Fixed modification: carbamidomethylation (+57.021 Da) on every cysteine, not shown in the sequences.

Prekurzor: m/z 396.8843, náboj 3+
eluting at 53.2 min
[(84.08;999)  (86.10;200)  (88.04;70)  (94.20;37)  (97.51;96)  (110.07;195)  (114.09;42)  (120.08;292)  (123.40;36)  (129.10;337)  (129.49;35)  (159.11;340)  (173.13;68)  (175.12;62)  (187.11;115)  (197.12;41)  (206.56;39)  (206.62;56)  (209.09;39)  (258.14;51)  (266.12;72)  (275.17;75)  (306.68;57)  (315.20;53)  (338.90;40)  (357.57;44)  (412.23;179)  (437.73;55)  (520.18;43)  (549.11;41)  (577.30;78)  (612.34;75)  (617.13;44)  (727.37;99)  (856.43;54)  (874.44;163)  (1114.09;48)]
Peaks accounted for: 275.17: y2 +QK | 412.23: y3 +H | 206.62: y3^2 | 612.34: y5 +SL | 306.68: y5^2 | 727.37: y6 +D | 874.44: y7 +F | 437.73: y7^2 | 315.20: b3 +KSV | 577.30: b5 +FD | 129.10: y1-H2O | 258.14: y2-NH3 | 856.43: y7-H2O | 84.08: imm. K-NH3 | 86.10: imm. L/I | 88.04: imm. D | 110.07: imm. H | 120.08: imm. F
Putative peptide: KSVFDSLHQK
Chance of being right: 99%
Modifications: none
Formula: C53H85N15O16
Theoretical neutral mass: 1187.6299 Da
Cleavages seen: 5 of 9
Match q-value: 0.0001
Precursor neutral mass: 1187.631 Da
Order not shown by the fragments: K1-V3, S6-L7, Q9-K10

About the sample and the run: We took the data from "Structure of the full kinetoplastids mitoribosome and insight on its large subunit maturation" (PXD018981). The study's record names Leishmania tarentolae and Trypanosoma cruzi cruzi. The digestion used trypsin. Acquired on Q Exactive.